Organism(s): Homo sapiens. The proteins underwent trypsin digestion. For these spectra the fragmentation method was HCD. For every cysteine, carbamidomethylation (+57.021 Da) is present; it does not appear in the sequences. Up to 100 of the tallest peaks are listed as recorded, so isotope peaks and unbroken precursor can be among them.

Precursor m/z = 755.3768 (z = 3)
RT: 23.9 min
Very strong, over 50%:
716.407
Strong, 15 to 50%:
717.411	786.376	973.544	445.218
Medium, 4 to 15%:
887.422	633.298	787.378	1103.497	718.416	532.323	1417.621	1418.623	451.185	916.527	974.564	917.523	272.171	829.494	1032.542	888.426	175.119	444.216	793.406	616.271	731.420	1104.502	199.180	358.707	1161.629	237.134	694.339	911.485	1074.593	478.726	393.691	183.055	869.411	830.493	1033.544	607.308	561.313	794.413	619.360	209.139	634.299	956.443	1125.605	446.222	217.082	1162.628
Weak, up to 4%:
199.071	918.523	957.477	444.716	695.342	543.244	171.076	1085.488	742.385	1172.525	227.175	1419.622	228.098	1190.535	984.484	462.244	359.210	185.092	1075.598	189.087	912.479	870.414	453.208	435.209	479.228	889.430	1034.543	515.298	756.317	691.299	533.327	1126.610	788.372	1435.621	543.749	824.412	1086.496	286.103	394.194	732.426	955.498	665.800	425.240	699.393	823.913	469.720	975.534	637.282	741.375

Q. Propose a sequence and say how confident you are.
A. HVTDYK[Acetyl]TSESTGSLPSPFLR 0.99

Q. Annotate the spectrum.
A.
175.12 y1
532.32 y4
619.36 y5
716.41 y6
358.71 y6^2
829.49 y7
916.53 y8
973.54 y9
1074.59 y10
1161.63 y11
237.13 b2
453.21 b4
616.27 b5
786.38 b6
393.69 b6^2
887.42 b7
444.22 b7^2
1103.50 b9
1190.54 b10
1435.62 b13
515.30 y4-NH3
869.41 b7-H2O
435.21 b7-H2O^2
956.44 b8-H2O
478.73 b8-H2O^2
1085.49 b9-H2O
543.24 b9-H2O^2
1172.53 b10-H2O
637.28 b11-H2O^2
665.80 b12-H2O^2
1417.62 b13-H2O
209.14 a2
171.08 internal TS-H2O
185.09 internal PS
189.09 internal TS
199.07 internal TD-H2O
217.08 internal TD
359.21 y6^2 isotope
394.19 b6^2 isotope
444.72 b7^2 isotope
479.23 b8-H2O^2 isotope
533.33 y4 isotope
543.75 b9-H2O^2 isotope
717.41 y6 isotope
718.42 y6 2nd isotope
787.38 b6 isotope
830.49 y7 isotope
870.41 b7-H2O isotope
888.43 b7 isotope
889.43 b7 2nd isotope
917.52 y8 isotope
918.52 y8 2nd isotope
1075.60 y10 isotope
1086.50 b9-H2O isotope
1104.50 b9 isotope
1162.63 y11 isotope
1418.62 b13-H2O isotope
1419.62 b13-H2O 2nd isotope

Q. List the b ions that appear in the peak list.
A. b2, b4, b5, b6, b7, b9, b10 and b13.

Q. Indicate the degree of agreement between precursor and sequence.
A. Theoretical m/z = 755.3780, thus error = -1.5 ppm.

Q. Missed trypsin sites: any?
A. Zero missed sites.

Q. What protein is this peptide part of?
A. Proteasome assembly chaperone 1 (PSMG1, O95456), residues 171 to 190.